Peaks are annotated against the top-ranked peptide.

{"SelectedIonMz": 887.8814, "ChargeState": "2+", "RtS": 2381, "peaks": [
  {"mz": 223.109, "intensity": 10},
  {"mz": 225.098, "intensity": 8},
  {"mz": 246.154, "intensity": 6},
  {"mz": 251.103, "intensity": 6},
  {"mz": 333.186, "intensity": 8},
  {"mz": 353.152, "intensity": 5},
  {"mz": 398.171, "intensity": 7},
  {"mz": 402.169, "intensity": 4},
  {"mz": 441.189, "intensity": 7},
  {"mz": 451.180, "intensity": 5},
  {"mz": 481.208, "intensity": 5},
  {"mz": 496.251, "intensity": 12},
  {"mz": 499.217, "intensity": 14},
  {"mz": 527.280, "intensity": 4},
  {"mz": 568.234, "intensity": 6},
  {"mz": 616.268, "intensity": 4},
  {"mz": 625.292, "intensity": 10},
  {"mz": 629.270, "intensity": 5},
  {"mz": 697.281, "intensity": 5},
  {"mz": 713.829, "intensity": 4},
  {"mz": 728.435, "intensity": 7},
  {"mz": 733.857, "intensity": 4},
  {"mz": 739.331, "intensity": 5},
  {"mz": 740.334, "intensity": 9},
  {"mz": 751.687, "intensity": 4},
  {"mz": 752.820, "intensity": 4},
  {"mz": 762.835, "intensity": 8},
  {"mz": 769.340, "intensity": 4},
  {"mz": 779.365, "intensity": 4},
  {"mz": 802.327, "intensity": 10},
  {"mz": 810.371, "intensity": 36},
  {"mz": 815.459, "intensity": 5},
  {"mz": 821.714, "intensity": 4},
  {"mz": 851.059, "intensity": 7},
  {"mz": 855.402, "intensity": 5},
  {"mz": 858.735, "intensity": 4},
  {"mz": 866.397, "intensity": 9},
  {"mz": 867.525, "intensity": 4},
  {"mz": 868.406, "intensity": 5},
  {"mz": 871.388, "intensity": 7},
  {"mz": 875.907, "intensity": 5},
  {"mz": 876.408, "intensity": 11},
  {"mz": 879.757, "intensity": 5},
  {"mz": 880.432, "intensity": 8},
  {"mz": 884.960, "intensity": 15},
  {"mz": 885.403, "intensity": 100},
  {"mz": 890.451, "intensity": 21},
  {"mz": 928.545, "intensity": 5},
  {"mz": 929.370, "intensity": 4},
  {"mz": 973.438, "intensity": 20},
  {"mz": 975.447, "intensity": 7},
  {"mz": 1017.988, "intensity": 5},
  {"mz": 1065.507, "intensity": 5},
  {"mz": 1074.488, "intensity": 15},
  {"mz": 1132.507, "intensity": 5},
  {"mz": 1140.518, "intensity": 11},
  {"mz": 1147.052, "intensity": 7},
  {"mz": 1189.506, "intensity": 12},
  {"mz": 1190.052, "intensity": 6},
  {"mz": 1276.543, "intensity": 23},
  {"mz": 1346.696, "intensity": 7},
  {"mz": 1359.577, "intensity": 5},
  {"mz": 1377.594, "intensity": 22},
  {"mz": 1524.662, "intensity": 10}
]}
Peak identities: 246.154 = y2 | 333.186 = y3 | 496.251 = y4 | 625.292 = y5 | 739.331 = y6 | 810.371 = y7 | 973.438 = y8 | 1074.488 = y9 | 1189.506 = y10 | 1276.543 = y11 | 1377.594 = y12 | 1524.662 = y13 | 762.835 = y13++ | 251.103 = b2 | 398.171 = b3 | 499.217 = b4 | 802.327 = b7 | 1359.577 = y12-H2O | 481.208 = b4-H2O | 568.234 = b5-H2O | 223.109 = a2 | 451.180 = FTSD internal
Likeliest peptide: SYFTSDTYANEYSAR
Estimated confidence: 0.99
Also possible: none found
PTMs: none
Chemical formula: C78H107N19O29
Calculated mass: 1773.7482 Da
Error: +0.0 ppm
Matched intensity: 42%
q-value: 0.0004
Order not shown by the fragments: S1-Y2, A14-R15

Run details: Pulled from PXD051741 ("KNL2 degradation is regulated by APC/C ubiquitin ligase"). Species: Arabidopsis thaliana. Sample conditions: extract: IgG bead affinity purification, in-gel tryptic digest. For digestion, trypsin was used. The instrument was maXis.